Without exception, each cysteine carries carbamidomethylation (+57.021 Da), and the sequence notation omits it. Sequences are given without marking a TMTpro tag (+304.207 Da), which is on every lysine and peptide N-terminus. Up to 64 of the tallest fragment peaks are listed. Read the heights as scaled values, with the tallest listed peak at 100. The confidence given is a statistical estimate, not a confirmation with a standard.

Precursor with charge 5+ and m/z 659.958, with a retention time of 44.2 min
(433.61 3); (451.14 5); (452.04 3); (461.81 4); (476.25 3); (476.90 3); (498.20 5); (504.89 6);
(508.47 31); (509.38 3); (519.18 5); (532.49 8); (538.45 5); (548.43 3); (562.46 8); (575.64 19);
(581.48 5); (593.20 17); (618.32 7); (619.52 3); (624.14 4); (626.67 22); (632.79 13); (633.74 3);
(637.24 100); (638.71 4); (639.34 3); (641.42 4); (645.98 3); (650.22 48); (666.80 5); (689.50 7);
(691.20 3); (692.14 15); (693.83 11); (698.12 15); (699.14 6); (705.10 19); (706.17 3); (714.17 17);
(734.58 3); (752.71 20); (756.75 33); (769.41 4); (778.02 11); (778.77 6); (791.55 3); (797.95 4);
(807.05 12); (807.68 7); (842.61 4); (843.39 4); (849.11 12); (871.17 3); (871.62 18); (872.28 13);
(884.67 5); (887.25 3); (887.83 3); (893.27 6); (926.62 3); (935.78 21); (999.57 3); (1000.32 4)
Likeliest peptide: KQEEQMETEQQNKDEGK
Assignment confidence: firm, 99%
Also possible: n/a
Chemical formula: C114[13C]28H235N29[15N]8O48S; Share of listed intensity explained: 59%; Cleavages seen: 11 of 16; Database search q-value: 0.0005; Protein match: PC4 and SFRS1-interacting protein (Psip1, Q99JF8); Location: 315-331; Measured neutral mass: 3294.754 Da; Residues the ladder does not order: K1-Q5, G16-K17
Peak identities: y2 +GK at 508.47 | y3 +E at 637.24 | y4 +D at 752.71 | y5^2+ +K at 593.20 | y6^2+ +N at 650.22 | y7^2+ +Q at 714.17 | y8^2+ +Q at 778.02 | b5^2+ at 626.67 | b6^2+ +M at 692.14 | b7^2+ +E at 756.75 | b8^2+ +T at 807.05 | b9^2+ +E at 871.62 | b10^2+ +Q at 935.78 | b13^3+ +QNK at 849.11 | b4^2+ or y9^3+ at 562.46 | y2 isotope at 509.38

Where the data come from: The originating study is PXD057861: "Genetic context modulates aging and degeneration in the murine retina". Sampled organism(s): Mus musculus. Sample conditions: material: retina; mixed conditions: nine mouse strains at 4, 12 and 18 months, both sexes, plus pooled carrier channel. Digestion enzyme: trypsin. Instrument used: Orbitrap Eclipse. Fragmentation used: CID. Fragments were measured at unit resolution, so match them within 0.5 m/z.